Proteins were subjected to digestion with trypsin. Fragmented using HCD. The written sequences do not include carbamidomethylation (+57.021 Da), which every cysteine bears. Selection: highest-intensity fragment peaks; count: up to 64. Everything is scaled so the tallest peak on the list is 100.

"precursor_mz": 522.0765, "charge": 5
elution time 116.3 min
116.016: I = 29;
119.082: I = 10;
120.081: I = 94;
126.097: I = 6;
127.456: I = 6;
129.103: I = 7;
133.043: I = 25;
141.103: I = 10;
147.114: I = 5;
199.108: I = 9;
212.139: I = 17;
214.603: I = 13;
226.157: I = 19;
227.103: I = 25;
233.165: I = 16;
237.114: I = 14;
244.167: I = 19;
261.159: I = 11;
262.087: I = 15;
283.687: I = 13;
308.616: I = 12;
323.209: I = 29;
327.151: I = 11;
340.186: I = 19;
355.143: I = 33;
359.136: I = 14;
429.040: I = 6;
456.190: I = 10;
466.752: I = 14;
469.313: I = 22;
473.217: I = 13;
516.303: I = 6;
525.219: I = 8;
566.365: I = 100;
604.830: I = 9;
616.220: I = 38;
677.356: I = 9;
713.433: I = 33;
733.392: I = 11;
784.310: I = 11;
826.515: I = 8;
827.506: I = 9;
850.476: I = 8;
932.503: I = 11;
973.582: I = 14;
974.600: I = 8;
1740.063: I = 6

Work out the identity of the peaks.
  147.114 y1 +K
  244.167 y2 +P
  469.313 y4 +PK
  566.365 y5 +P
  283.687 y5++
  713.433 y6 +F
  826.515 y7 +L
  973.582 y8 +F
  262.087 b2 +TC
  359.136 b3 +P
  456.190 b4 +P
  616.220 b5 +C
  784.310 b7 +PA
  129.103 y1-H2O
  226.157 y2-H2O
  199.108 PE-CO internal
  227.103 PE internal
  233.165 FL-CO internal
  261.159 FL internal
  323.209 PPK internal
  340.186 PEL internal
  355.143 CPP internal
  120.081 immonium F
  133.043 immonium C(cam)

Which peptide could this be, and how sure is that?
TCPPCPAPELLGGPSVFLFPPKPK (prob. 0.99)

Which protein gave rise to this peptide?
Immunoglobulin gamma-1 heavy chain (P0DOX5), residues 227 to 250; number of other genes with the same peptide: 1.

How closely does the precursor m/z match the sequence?
The calculated m/z comes out at 522.0760, for an error of +0.9 ppm.

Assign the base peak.
m/z: 566.365 | Ion: y5 | Description: the last 5 residues (PPKPK), charge 1+